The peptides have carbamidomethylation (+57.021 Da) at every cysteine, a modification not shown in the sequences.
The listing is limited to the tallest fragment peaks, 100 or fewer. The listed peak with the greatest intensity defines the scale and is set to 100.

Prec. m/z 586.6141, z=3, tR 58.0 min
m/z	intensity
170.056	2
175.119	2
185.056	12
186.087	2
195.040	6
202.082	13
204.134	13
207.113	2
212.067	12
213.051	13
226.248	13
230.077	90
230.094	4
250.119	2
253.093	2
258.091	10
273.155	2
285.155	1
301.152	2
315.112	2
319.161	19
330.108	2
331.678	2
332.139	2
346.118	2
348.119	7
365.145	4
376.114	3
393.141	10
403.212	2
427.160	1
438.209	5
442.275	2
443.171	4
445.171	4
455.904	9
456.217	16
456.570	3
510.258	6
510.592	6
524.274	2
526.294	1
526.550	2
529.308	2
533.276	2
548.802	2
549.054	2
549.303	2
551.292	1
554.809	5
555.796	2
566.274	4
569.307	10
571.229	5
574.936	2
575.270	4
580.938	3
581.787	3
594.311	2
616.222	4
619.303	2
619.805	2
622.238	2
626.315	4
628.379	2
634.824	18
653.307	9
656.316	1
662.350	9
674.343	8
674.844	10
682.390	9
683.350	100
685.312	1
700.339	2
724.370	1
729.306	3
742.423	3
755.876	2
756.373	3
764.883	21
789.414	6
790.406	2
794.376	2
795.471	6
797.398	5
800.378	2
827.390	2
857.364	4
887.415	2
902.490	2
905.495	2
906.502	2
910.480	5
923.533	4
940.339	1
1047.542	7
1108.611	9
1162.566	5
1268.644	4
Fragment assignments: {"y(2) +GK": 204.134, "y(3) +N[Deamidated]": 319.161, "y(4) +H": 456.217, "y(5) +I": 569.307, "y(5)++": 285.155, "y(6) +L": 682.390, "y(7) +L": 795.471, "y(8) +Q": 923.533, "y(9)++ +Q": 526.294, "y(10) +G": 1108.611, "y(10)++": 554.809, "y(11) +C": 1268.644, "y(11)++": 634.824, "y(12)++ +P": 683.350, "y(12)+++": 455.904, "y(13)++ +Y": 764.883, "y(13)+++": 510.258, "b(2) +DN": 230.077, "b(3) +Y": 393.141, "y(3)-H2O": 301.152, "y(4)-H2O": 438.209, "y(8)-NH3": 906.502, "y(11)-NH3++": 626.315, "y(12)-NH3++": 674.844, "y(13)-NH3++": 756.373, "b(2)-H2O": 212.067, "b(2)-NH3": 213.051, "b(3)-NH3": 376.114, "a(2)": 202.082, "a(3)": 365.145, "parent-NH3+++": 580.938, "internal-GQ": 186.087, "internal-PC-CO": 230.094, "internal-HN[Deamidated]": 253.093, "internal-PC": 258.091, "internal-PCG": 315.112, "internal-CGQ": 346.118, "internal-PCGQ": 443.171, "internal-PCGQQ": 571.229, "y(13)+++ isotope": 510.592}
Putative peptide: DNYPCGQQLLIHN[Deamidated]GK - confident, 99%
Monoisotopic mass: 1756.8203 Da | Matched intensity: 70% | Backbone bonds with an ion: 12 of 14 | Observed mass: 1756.820 Da

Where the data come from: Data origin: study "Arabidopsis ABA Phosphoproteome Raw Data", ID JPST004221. The sample comes from Arabidopsis thaliana. Sample details: strain: Col-0; genotype: wild type; material: shoot; treatment: abscisic acid (ABA); dose: 50 µM; time: 90 min; extract: phosphopeptide enrichment (HAMMOC). Protease for the digest: trypsin. These are HCD spectra acquired on Q Exactive.